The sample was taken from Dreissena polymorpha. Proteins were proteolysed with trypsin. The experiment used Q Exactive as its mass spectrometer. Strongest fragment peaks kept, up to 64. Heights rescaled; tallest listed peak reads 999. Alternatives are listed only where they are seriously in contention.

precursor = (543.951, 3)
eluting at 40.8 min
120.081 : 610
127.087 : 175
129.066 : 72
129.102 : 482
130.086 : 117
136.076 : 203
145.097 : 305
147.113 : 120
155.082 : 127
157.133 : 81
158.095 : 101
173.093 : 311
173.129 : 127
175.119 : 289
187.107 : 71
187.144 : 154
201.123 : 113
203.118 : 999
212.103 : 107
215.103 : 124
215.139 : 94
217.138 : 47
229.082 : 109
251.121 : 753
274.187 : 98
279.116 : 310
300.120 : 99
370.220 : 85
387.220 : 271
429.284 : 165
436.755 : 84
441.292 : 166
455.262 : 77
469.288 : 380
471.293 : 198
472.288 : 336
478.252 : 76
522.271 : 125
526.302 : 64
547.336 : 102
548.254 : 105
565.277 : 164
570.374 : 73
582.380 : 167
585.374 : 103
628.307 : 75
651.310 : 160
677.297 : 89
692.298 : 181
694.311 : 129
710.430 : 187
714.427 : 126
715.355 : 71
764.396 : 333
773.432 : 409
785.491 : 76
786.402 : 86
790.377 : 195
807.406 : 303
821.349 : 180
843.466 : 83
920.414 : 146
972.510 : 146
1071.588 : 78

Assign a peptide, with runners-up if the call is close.
RVNVIQVEC(+57.02)EEVR (confidence 99%)

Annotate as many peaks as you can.
120.081 is b2-NH3++, 469.288 is b4+, 175.119 is y1+, 710.430 is b6+, 692.298 is y5+, 821.349 is y6+, 441.292 is a4+, 920.414 is y7+, 158.095 is y1-NH3+, 274.187 is y2+, 370.220 is b3+, 455.262 is int(NVIQ)

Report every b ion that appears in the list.
b3, b4 and b6.

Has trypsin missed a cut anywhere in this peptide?
The count is 1, after R1.